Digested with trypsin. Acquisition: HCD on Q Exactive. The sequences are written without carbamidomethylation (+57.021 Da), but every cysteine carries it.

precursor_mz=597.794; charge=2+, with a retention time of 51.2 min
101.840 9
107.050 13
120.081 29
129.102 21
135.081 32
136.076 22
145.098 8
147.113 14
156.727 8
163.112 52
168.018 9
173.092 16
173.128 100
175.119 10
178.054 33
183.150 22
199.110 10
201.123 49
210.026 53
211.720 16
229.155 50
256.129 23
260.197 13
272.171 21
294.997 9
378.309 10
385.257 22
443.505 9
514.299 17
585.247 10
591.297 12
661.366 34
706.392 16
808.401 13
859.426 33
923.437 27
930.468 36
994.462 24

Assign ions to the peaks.
175.119 = y1, 272.171 = y2, 385.257 = y3, 514.299 = y4, 661.366 = y5, 808.401 = y6, 923.437 = y7, 994.462 = y8, 201.123 = b2, 859.426 = y7-CH4SO, 930.468 = y8-CH4SO, 173.128 = a2, 120.081 = F immonium

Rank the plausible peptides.
SLADM(+15.99)FELPR
Probability: 99%

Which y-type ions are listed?
y1, y2, y3, y4, y5, y6, y7 and y8.

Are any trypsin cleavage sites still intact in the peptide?
Zero missed sites.